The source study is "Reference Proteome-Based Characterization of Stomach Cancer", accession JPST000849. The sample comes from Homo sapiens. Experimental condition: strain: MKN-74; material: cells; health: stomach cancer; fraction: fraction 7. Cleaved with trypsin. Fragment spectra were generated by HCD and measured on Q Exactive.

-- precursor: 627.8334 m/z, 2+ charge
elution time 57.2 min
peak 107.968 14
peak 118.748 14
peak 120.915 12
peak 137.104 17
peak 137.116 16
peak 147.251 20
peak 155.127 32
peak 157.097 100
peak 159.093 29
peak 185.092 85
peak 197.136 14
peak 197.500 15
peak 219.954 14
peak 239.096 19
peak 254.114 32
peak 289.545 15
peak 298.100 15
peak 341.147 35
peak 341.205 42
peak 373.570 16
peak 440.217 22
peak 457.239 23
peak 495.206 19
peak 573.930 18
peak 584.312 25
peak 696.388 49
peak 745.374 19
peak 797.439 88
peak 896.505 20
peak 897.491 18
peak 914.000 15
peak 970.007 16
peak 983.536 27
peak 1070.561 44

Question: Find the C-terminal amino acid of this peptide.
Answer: Lysine, i.e. K.

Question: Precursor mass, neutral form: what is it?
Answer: 1253.652 Da; that is (m/z − 1.00728) times 2.

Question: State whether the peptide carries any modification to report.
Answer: Yes, a heavy SILAC label on K12.

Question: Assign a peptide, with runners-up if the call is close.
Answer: SPSSVTGNALWK(+8.01), high, 99%

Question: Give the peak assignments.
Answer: 157.097 = a2; 797.439 = y7; 185.092 = b2; 696.388 = y6; 1070.561 = y10; 341.205 = y2; 341.147 = b4-H2O; 254.114 = b3-H2O; 155.127 = y1; 159.093 = immonium W; 983.536 = y9; 584.312 = y11 2+; 440.217 = b5-H2O; 896.505 = y8; 137.116 = y1-H2O

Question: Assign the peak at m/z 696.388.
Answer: m/z 696.388, ion y6, the last 6 residues (GNALWK), charge 1+.

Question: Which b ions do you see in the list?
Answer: b2.